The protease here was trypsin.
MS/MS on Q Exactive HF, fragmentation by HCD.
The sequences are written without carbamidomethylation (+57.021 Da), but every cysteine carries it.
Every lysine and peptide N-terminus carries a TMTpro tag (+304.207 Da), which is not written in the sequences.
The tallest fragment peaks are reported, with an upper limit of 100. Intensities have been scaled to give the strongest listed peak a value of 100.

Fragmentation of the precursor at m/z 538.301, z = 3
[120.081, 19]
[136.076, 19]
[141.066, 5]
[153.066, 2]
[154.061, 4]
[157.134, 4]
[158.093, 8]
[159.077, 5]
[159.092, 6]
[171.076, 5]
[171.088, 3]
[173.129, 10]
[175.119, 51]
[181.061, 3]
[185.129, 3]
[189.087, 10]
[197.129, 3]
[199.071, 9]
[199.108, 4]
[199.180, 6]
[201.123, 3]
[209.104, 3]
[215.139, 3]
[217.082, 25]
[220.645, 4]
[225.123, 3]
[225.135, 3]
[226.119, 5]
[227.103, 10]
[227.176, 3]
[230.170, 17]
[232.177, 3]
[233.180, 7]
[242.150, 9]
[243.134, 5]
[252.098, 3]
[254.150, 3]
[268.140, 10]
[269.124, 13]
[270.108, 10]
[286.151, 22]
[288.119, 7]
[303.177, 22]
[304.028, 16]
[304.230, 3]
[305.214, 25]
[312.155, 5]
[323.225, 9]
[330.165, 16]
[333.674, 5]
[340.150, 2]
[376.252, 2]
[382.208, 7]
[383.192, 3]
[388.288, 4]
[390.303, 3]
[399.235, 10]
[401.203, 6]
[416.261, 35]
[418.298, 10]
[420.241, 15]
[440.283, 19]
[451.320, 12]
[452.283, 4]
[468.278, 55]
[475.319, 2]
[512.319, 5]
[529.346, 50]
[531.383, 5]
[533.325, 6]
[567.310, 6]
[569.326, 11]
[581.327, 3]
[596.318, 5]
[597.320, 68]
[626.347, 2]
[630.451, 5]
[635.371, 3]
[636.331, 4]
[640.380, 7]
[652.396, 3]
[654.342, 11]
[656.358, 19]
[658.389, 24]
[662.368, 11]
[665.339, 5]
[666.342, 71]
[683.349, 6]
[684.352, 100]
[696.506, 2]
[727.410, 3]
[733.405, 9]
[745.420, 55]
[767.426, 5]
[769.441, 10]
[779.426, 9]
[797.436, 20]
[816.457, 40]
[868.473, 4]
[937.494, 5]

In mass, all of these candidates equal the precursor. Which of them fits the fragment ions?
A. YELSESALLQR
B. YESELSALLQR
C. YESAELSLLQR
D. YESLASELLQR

D, that is, YESLASELLQR. How many b and y ions match? 8 for A, 7 for B, 7 for C and 12 for D.

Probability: 99%
Peak assignments: 175.12 is y1 | 303.18 is y2 | 416.26 is y3 | 529.35 is y4 | 658.39 is y5 | 745.42 is y6 | 816.46 is y7 | 468.28 is b1 | 597.32 is b2 | 684.35 is b3 | 797.44 is b4 | 868.47 is b5 | 158.09 is y1-NH3 | 286.15 is y2-NH3 | 399.24 is y3-NH3 | 512.32 is y4-NH3 | 640.38 is y5-H2O | 727.41 is y6-H2O | 666.34 is b3-H2O | 779.43 is b4-H2O | 937.49 is b6-H2O | 440.28 is a1 | 569.33 is a2 | 656.36 is a3 | 769.44 is a4 | 141.07 is AS-H2O internal | 157.13 is LA-CO internal | 159.08 is AS internal | 173.13 is SL-CO internal | 185.13 is LA internal | 189.09 is ES-CO internal | 199.07 is ES-H2O internal | 199.18 is LL-CO internal | 201.12 is SL internal | 215.14 is EL-CO internal | 217.08 is ES internal | 225.12 is EL-H2O internal | 227.18 is LL internal | 242.15 is LQ internal | 243.13 is EL internal | 270.11 is ASE-H2O internal | 288.12 is ASE internal | 312.16 is ESL-H2O internal | 330.17 is ESL internal | 401.20 is ESLA internal | 136.08 is Imm-Y | 305.21 is cleaved tag